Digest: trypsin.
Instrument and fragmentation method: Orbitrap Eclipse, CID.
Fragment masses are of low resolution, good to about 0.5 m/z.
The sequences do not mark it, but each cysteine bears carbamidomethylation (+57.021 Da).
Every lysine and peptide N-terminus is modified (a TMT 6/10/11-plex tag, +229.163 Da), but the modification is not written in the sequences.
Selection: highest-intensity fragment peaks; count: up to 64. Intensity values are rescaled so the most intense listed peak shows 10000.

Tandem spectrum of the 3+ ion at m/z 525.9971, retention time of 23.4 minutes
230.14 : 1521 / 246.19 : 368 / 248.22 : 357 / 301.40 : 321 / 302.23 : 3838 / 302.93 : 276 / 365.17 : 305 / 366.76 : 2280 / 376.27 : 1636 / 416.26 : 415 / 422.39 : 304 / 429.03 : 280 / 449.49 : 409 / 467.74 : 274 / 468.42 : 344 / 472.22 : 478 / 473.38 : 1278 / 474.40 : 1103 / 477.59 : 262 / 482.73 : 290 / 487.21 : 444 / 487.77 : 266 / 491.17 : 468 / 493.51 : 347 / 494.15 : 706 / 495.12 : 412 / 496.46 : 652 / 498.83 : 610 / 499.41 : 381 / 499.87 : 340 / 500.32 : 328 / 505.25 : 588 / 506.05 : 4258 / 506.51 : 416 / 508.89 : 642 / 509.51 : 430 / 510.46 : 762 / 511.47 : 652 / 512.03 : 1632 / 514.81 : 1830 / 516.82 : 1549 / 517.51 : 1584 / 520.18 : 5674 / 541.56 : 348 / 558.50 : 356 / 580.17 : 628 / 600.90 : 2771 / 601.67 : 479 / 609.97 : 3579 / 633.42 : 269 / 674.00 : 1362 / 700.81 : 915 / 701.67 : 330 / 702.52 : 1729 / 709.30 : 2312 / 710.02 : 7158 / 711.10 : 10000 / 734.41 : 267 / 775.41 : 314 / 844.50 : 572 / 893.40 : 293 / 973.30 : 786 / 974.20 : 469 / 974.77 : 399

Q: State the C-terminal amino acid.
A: It is arginine (R).

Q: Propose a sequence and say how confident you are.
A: QEKEKAR (confidence 95%)

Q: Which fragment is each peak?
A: 246.19 [y2]; 302.23 [y3²⁺]; 366.76 [y4²⁺]; 609.97 [y6²⁺]; 844.50 [b3]; 600.90 [y6-H2O²⁺]; 520.18 [p-H2O³⁺]

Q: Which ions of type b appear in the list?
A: b3.

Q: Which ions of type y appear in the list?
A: y2, y3, y4 and y6.

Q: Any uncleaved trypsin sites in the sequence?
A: The missed-cleavage count is 2, with no cut after K3 and K5.